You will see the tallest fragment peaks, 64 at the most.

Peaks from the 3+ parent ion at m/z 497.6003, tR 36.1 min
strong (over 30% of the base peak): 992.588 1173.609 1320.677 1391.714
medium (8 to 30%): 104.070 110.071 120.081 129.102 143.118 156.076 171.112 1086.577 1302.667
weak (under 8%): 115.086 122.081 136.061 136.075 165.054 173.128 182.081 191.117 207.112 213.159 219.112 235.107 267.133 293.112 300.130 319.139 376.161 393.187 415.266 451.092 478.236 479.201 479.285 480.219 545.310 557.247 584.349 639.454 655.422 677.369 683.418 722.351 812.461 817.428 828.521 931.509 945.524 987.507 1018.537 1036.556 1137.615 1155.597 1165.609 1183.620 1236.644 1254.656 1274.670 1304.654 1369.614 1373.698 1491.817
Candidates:
* VAFSVARAGQKGYH (prob. 99%)
Modified residues: none
Monoisotopic mass: 1489.7790 Da
Share of listed intensity explained: 56%
Bond coverage: 8 of 13
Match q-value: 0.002
Protein match: Large ribosomal subunit protein uL3 (RPL3, P39023)
Residues: 262-275
Observed mass: 1489.779 Da
Explained peaks: imm. H = 110.07, imm. F = 120.08, imm. Y = 136.08, a2 = 143.12, y1 = 156.08, b2 = 171.11, internal-AF-CO = 191.12, internal-FS-CO = 207.11, internal-AF = 219.11, internal-FS = 235.11, y2 = 319.14, y3 = 376.16, y9 = 987.51, y10 = 1086.58, y11-H2O = 1155.60, y11 = 1173.61, y12-H2O = 1302.67, y12 = 1320.68, y13-H2O = 1373.70, y13 = 1391.71

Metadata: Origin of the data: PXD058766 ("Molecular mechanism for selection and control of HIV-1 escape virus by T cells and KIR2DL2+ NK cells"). Species in the dataset: Homo sapiens and Human immunodeficiency virus 1. Conditions of this sample: strain: CD4.221-C*12:02; material: B lymphoblastoid cells; treatment: HIV-1 NL4-3 infection; genotype: virus wild type; time: 3 days post infection; extract: HLA class I peptides (W6/32 immunoprecipitation); fraction: even fraction pool. No digest: the peptides were measured without adding a protease. Note that the instrument was Q Exactive HF.